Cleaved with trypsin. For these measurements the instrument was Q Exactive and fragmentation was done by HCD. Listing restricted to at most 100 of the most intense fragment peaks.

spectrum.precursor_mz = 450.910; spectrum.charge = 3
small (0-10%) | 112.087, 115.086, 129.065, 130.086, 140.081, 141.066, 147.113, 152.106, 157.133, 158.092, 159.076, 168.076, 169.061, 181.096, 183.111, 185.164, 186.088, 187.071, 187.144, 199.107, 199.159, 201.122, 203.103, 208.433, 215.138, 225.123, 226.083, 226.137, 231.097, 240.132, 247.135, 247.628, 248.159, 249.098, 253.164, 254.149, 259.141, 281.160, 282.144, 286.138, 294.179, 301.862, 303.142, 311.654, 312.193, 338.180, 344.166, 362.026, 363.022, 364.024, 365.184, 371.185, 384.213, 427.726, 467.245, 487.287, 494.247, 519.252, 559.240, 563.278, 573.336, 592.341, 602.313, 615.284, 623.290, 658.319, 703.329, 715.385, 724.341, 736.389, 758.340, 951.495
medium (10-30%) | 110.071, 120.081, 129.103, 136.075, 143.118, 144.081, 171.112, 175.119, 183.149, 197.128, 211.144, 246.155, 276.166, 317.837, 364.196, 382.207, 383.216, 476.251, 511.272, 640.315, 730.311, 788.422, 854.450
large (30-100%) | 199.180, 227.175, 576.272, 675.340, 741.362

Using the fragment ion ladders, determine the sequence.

Precursor (3+) at m/z 450.910: neutral mass 1349.708 Da.

y ions in order from the C-terminus, measured from water plus a proton (19.018):
y1 175.119: +156.101 = R
y2 246.155: +71.036 = A
y3 383.216: +137.061 = H
y4 511.272: +128.056 = Q
y5 640.315: +129.043 = E
y6 741.362: +101.047 = T
y7 854.450: +113.088 = L/I
y8 951.495: +97.045 = P
From the final y ion to the full peptide (MH+): 399.22 = an unresolved gap

Sequence with mass gaps: <gap 399.22>PLTEQHAR. L stands for leucine or isoleucine, which have the same mass.

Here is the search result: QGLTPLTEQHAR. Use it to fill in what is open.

QGLT weighs 399.212, for the gap of 399.22.
Whole peptide: calculated 1349.705 Da, measured 1349.708.

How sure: 99%
Labelled peaks:
175.119	y1
246.155	y2
383.216	y3
511.272	y4
640.315	y5
741.362	y6
371.185	y6++
854.450	y7
427.726	y7++
951.495	y8
476.251	y8++
186.088	b2
494.247	y4-NH3
247.628	y4-NH3++
623.290	y5-NH3
311.654	y5-H2O++
724.341	y6-NH3
467.245	y8-H2O++
168.076	b2-H2O
169.061	b2-NH3
281.160	b3-H2O
282.144	b3-NH3
382.207	b4-H2O
592.341	b6-H2O
158.092	a2
294.179	int(LTP-H2O)
312.193	int(LTP)
110.071	immonium H
112.087	immonium R-NH3